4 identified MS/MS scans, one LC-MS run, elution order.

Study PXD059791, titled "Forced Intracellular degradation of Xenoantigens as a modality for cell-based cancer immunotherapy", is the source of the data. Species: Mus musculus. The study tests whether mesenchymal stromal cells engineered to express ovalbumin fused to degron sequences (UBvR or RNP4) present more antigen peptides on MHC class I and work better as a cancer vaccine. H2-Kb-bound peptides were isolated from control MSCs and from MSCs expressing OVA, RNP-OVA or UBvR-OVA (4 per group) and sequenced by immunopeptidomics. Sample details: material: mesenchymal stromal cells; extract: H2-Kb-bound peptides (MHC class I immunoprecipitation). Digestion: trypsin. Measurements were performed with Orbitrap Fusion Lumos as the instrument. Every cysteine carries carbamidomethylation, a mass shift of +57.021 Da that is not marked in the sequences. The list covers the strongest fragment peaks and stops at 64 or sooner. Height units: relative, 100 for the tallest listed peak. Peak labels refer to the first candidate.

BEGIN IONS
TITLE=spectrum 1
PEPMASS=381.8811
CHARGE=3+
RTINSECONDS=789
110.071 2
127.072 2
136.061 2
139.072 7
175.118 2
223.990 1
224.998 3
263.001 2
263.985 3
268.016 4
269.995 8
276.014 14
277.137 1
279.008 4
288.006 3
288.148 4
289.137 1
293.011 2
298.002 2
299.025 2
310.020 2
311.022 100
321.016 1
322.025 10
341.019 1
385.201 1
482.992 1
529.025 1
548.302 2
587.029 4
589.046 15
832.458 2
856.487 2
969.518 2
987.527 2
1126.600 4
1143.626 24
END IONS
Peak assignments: 175.118 (y1+ +R), 856.487 (y7+), 987.527 (y8+ +M), 288.148 (b2+ +RM), 385.201 (b3+ +P), 832.458 (b7+), 969.518 (b8+ +H), 548.302 (y4-NH3+), 1143.626 (precursor+), 110.071 (imm H)
First choice: RMPPPPRHR
Estimated confidence: 0.90
Also possible: none found
Calculated mass: 1142.6243 Da; Observed mass: 1142.621 Da; Order not shown by the fragments: P4-R7

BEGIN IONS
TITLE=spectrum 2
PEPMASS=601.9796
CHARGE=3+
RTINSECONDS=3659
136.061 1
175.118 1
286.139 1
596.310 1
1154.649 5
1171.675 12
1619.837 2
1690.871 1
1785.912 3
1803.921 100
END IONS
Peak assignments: 175.118 (y1+ +R), 1171.675 (y11+), 1619.837 (y15+), 1690.871 (y16+ +A), 286.139 (b3+ +[Acetyl]-AAT), 1154.649 (y11-NH3+), 1803.921 (precursor+)
First choice: [Acetyl]-AATMSEPRRVGFVGAGR
Estimated confidence: 0.90
Also possible: none found
Calculated mass: 1802.9210 Da; Observed mass: 1802.917 Da; Order not shown by the fragments: M4-E6, P7-G16

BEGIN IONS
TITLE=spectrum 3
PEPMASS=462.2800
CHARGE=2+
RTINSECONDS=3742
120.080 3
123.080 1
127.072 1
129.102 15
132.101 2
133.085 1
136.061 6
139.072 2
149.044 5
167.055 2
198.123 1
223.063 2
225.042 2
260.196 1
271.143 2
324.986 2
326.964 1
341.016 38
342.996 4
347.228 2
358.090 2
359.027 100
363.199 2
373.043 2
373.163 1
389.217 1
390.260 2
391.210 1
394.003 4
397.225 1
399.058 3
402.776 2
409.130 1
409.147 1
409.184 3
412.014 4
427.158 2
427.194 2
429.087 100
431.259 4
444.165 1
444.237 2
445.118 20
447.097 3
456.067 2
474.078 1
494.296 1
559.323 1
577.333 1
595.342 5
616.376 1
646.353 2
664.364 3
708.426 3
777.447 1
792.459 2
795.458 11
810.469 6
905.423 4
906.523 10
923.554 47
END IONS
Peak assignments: 347.228 (y3+ +TVK), 494.296 (y4+ +F), 595.342 (y5+ +T), 708.426 (y6+ +I), 795.458 (y7+ +S), 577.333 (b5+), 777.447 (b7+ +TV), 129.102 (y1-H2O+), 198.123 (b2-H2O+), 559.323 (b5-H2O+), 923.554 (precursor+), 120.080 (imm F)
First choice: KSITFTVK
Estimated confidence: 0.90
Also possible: none found
Calculated mass: 922.5488 Da; Observed mass: 922.545 Da; Order not shown by the fragments: T6-V7

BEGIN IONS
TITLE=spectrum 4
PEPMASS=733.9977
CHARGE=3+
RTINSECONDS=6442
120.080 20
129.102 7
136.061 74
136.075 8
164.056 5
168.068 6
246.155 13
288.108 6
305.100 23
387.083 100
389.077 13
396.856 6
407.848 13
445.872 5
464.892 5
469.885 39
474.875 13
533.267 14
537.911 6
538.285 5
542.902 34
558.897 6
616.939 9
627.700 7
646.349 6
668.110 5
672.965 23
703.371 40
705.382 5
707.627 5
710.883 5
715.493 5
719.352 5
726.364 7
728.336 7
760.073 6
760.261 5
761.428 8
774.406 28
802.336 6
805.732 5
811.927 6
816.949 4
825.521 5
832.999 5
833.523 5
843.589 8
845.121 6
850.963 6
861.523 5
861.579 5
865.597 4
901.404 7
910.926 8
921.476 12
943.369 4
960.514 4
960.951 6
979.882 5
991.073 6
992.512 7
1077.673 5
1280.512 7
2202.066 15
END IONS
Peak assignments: 246.155 (y2+ +AR), 533.267 (y5+ +TAD), 646.349 (y6+ +L), 703.371 (y7+ +G), 774.406 (y8+ +A), 921.476 (y9+ +F), 992.512 (y10+ +A), 802.336 (b7+), 901.404 (b8+ +V), 120.080 (imm F)
First choice: ICALDDNVCM[Oxidation]AFAGLTADAR
Estimated confidence: 0.90
Also possible: none found
Calculated mass: 2198.9759 Da; Observed mass: 2198.971 Da; Order not shown by the fragments: I1-N7, C9-M10, T16-D18, A19-R20